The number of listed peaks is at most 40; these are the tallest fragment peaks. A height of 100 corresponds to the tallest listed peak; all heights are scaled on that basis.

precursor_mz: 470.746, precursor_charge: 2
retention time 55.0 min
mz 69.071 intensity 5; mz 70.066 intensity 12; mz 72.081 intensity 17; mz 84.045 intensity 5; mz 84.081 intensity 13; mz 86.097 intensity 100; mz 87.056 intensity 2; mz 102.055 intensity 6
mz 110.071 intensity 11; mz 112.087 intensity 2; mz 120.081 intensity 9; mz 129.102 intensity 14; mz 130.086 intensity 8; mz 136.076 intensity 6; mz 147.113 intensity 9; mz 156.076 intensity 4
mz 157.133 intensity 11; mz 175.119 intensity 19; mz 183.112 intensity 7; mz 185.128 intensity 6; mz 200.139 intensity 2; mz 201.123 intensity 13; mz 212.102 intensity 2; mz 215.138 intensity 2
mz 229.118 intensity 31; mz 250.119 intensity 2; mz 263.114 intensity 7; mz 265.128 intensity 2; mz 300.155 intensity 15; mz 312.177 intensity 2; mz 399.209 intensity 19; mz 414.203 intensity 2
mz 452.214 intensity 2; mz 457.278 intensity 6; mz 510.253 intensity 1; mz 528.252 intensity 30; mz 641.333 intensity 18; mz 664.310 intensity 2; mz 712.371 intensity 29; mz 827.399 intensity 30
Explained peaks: 175.119 y1+ +R; 312.177 y2+ +H; 399.209 y3+ +S; 528.252 y4+ +E; 641.333 y5+ +L; 712.371 y6+ +A; 827.399 y7+ +D; 414.203 y7++; 229.118 b2+ +ID; 300.155 b3+ +A; 201.123 a2+; 157.133 int AL-CO; 185.128 int AL; 84.045 imm. E-H2O; 86.097 imm. L/I; 102.055 imm. E; 110.071 imm. H; 112.087 imm. R-NH3
Potential peptides:
* IDALESHR 99%
Modifications: none
Formula: C39H65N13O14
Matched intensity: 73%
Residues the ladder does not order: none

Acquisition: Proteins were cut into peptides with trypsin. Note that the instrument was Q Exactive Plus.